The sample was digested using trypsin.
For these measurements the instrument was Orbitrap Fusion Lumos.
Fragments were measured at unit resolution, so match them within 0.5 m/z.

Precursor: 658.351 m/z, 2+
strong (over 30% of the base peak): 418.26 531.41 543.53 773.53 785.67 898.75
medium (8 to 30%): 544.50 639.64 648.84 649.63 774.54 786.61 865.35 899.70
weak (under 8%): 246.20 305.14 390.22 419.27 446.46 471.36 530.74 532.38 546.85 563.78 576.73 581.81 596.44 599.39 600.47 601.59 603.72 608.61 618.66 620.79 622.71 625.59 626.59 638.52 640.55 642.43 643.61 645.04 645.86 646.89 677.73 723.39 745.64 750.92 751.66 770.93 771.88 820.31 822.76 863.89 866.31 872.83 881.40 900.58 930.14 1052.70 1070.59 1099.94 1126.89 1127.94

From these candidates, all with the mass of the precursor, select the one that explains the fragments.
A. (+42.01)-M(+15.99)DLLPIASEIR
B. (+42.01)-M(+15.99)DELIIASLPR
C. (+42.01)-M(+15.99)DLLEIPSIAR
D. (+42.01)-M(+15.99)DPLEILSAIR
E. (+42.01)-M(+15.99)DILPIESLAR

C. Tally of matched b and y ions: 8 for A, 6 for B, 12 for C, 4 for D and 10 for E.

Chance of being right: 99%
Fragment ions: y2 at 246.20, b2 at 305.14, a3 at 390.22, b3 at 418.26, b3 13C at 419.27, y4 at 446.46, b4 at 531.41, b4 13C at 532.38, y5 at 543.53, y5 13C at 544.50, y6-H2O at 638.52, y6-NH3 at 639.64, y6-NH3 13C at 640.55, b5-H2O at 642.43, precursor-H2O++ at 649.63, b6 at 773.53, b6 13C at 774.54, y7 at 785.67, y7 13C at 786.61, y8 at 898.75, y8 13C at 899.70, b9-H2O at 1052.70, b9 at 1070.59, y10 at 1126.89, y10 13C at 1127.94